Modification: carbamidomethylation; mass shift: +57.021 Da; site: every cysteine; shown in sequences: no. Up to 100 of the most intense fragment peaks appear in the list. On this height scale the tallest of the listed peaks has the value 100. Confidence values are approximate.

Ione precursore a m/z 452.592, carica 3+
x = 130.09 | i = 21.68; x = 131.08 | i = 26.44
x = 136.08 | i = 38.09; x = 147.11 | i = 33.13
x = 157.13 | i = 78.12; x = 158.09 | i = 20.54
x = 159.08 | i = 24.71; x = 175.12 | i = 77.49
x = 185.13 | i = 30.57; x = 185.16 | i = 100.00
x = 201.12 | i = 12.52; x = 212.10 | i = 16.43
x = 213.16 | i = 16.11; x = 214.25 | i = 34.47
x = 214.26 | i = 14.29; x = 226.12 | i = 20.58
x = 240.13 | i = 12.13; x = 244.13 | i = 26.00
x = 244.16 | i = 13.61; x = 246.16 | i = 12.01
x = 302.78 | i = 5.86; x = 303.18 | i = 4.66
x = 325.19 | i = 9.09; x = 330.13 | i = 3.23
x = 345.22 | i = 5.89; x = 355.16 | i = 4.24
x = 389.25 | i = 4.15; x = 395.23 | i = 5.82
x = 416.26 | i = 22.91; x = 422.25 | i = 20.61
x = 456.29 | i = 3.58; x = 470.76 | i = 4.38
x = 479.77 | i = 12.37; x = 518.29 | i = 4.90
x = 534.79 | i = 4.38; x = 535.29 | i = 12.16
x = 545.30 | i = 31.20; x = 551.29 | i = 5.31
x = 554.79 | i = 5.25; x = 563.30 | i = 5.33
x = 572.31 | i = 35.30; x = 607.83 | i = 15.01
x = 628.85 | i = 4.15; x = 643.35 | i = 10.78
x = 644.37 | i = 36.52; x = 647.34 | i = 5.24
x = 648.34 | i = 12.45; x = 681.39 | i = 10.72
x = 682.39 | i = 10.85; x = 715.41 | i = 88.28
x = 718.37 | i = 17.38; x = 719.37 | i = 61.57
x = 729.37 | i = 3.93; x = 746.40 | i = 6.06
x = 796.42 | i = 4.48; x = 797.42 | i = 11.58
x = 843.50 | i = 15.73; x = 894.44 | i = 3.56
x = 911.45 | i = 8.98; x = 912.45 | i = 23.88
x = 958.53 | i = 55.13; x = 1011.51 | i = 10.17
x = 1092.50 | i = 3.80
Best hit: VIGQDKAVEAVAR [firm]
Elemental formula: C58H102N18O19 | Intensity explained: 48% | Bond coverage: 11 of 12 | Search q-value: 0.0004 | Order not shown by the fragments: G3-Q4
Assigned peaks:
| m/z | ion |
|---|---|
| 158.09 | y1-17 |
| 175.12 | y1 |
| 185.16 | a2 |
| 213.16 | b2 |
| 244.13 | int DK |
| 246.16 | y2 |
| 345.22 | y3 |
| 416.26 | y4 |
| 422.25 | y8^2+ |
| 479.77 | y9^2+ |
| 534.79 | y10-18^2+ |
| 535.29 | y10-17^2+ |
| 545.30 | y5 |
| 563.30 | y11-18^2+ |
| 572.31 | y11^2+ |
| 628.85 | y12^2+ |
| 644.37 | y6 |
| 715.41 | y7 |
| 843.50 | y8 |
| 958.53 | y9 |

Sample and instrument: Enzyme used for proteolysis: trypsin. Data acquired on Q Exactive.